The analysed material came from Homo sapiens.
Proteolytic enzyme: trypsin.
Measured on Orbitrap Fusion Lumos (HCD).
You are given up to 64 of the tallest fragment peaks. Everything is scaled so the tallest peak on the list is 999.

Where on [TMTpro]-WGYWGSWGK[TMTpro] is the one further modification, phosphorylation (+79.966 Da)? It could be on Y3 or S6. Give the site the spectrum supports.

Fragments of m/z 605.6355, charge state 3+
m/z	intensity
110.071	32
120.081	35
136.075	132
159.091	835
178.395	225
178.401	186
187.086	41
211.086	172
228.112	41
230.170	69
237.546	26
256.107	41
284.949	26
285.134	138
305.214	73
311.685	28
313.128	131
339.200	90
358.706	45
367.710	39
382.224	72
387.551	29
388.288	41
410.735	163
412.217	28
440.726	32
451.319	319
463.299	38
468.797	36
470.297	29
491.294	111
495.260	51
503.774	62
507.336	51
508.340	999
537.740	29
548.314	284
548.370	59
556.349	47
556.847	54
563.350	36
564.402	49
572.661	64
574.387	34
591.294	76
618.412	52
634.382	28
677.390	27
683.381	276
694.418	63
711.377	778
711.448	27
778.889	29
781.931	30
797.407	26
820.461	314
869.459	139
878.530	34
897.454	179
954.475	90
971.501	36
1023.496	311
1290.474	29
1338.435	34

Ion evidence (b3 at 711.377, b4 at 897.454 and b5 at 954.475) fits S6, not Y3. The modification is assigned to S6: [TMTpro]-WGYWGS[Phospho]WGK[TMTpro].

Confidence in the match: 99%
Peak annotations:
y1 +K[TMTpro]	451.319
y2 +G	508.340
y3 +W	694.418
b1 +[TMTpro]-W	491.294
b2 +G	548.314
b3 +Y	711.377
b4 +W	897.454
b5 +G	954.475
y3-NH3	677.390
y3-NH3++	339.200
y4-H3PO4++	382.224
y5-H3PO4	820.461
y5-H3PO4++	410.735
y6-H3PO4++	503.774
b6-H3PO4	1023.496
a1	463.299
a3	683.381
a4	869.459
Imm-Y	136.075
Imm-W	159.091
tag ion	305.214